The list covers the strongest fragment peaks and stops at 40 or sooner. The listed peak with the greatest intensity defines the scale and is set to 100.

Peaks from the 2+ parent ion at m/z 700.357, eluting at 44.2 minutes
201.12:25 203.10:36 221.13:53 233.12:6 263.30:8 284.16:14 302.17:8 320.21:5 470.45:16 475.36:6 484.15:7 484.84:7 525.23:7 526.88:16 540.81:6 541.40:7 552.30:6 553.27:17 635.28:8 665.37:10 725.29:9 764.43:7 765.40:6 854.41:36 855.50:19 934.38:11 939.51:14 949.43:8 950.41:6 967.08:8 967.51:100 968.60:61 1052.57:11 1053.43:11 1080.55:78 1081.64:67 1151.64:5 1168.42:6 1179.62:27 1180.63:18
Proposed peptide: TTNVHGDELIVTT - 99%
Modified residues: none
Calculated mass: 1398.6991 Da
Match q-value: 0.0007
Precursor neutral mass: 1398.699 Da
Termini: one end was not made by the enzyme
Stretches of unproven order: N3-H5, G6-D7
Peak annotations: {"221.13": "y2+", "320.21": "y3+", "203.10": "b2+", "553.27": "b5+", "725.29": "b7+", "854.41": "b8+", "967.51": "b9+", "1080.55": "b10+", "540.81": "b10++", "1179.62": "b11+", "302.17": "y3-H2O+", "949.43": "b9-H2O+", "525.23": "a5+", "939.51": "a9+", "1052.57": "a10+", "1151.64": "a11+", "855.50": "b8+ isotope", "968.60": "b9+ isotope", "1081.64": "b10+ isotope"}

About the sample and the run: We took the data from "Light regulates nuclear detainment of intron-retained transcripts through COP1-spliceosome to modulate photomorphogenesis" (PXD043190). Sample from Arabidopsis thaliana. The study asks how light and the E3 ligase COP1 control intron retention and nuclear detainment of intron-retained transcripts through the spliceosome during Arabidopsis seedling photomorphogenesis. For this proteomics part, tagged dominant cop1-6 suppressor proteins (DCS1–DCS6) were immunoprecipitated from overexpression lines, and co-purified proteins were identified to define the DCS interactomes and their links to the spliceosome. Experimental condition: genotype: DCS6 overexpression (YFP tag); treatment: immunoprecipitation bait DCS6 (YFP tag). The protease here was trypsin. Spectra were acquired by HCD fragmentation; the instrument was Orbitrap Fusion. Fragment m/z values are accurate only to about 0.5.